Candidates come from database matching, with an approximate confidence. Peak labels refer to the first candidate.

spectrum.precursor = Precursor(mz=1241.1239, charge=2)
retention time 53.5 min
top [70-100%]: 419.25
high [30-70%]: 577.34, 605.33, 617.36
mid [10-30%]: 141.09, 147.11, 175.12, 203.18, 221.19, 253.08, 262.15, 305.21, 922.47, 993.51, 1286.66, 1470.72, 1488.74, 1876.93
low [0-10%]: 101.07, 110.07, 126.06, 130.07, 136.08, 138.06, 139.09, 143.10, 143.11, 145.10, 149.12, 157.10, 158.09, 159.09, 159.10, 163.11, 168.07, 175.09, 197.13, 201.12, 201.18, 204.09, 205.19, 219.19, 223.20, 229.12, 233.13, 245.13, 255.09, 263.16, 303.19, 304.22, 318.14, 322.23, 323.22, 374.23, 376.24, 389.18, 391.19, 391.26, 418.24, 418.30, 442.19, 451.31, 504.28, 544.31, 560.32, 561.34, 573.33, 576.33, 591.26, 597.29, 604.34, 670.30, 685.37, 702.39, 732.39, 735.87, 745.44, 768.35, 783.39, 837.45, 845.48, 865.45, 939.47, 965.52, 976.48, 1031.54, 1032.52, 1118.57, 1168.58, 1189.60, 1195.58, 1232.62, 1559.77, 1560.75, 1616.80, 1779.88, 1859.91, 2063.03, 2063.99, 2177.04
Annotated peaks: 419.25 b1 | 605.33 b2 | 577.34 a2 | 617.36 y5 | 1286.66 y12 | 262.15 y2 | 1876.93 y17 | 993.51 b6 | 175.12 y1 | 1470.72 y13-H2O | 1488.74 y13 | 922.47 b5 | 965.52 a6 | 1195.58 b7 | 865.45 b4 | 504.28 y4 | 136.08 immonium Y | 1616.80 y15 | 732.39 y6 | 1232.62 parent-NH3²⁺ | 159.09 immonium W | 845.48 y7 | 1118.57 y10 | 391.26 a1 | 1031.54 y9 | 391.19 y3 | 837.45 a4 | 591.26 PYGAW(ox) internal | 702.39 b3 | 389.18 PYGA internal | 318.14 PYG internal | 1189.60 y11 | 245.13 y2-NH3 | 685.37 b3-NH3 | 442.19 PASGE internal | 735.87 y13-H2O²⁺ | 1559.77 y14 | 229.12 ID internal | 1859.91 y17-NH3 | 1779.88 y16 | 158.09 y1-NH3 | 976.48 b6-NH3 | 201.12 ID-CO internal
Candidate: (itraq8)-NWPYGAW(ox)PASGEIDILESR
How sure: 90%
Molecular formula: C106[13C]7H165N28[15N]O34
Mass error: +2.2 ppm
Intensity explained: 65%
Backbone bonds with an ion: 17 of 18
Order taken from the database: G11-E12

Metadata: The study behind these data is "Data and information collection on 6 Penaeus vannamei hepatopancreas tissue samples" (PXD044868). The sample analysed here came from Penaeus vannamei. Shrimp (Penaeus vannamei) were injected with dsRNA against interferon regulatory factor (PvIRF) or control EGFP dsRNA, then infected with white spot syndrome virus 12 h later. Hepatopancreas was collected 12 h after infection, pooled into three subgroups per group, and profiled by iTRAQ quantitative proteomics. Sample details: material: hepatopancreas; treatment: white spot syndrome virus infection; time: 12 h post infection. Enzymatic digestion was performed using trypsin. Instrument: Q Exactive HF.